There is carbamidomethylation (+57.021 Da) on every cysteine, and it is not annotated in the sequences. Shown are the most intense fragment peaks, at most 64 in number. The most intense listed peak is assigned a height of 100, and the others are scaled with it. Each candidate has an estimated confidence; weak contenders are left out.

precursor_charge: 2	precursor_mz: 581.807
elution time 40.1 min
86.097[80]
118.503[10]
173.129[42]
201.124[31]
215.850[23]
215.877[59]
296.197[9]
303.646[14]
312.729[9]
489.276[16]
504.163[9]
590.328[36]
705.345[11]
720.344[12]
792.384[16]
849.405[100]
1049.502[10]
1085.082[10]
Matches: {"LSLGSDTGGSIR": "very high"}
PTMs: none; Cleavages seen: 7 of 11; Protein: Glutamyl-tRNA(Gln) amidotransferase subunit A (gatA, Q8DSG5); Residues: 167-178; Organism: Streptococcus mutans; Precursor neutral mass: 1161.599 Da; Order not fixed by the main ion series: G8-R12
Fragment ions: 86.10 imm(L/I), 173.13 a(2), 201.12 b(2), 296.20 b(3)-H2O, 489.28 y(5), 590.33 y(6), 705.35 y(7), 792.38 y(8), 849.41 y(9), 1049.50 y(11)

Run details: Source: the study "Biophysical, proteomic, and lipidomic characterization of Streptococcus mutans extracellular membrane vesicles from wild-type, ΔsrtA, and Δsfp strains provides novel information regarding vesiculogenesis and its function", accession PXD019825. Origin (species): Streptococcus mutans serotype C. Experimental condition: material: cytoplasmic membrane; medium: Terleckyj defined medium; genotype: sfp deletion. The proteins had been digested by trypsin. Spectra were acquired on Q Exactive HF.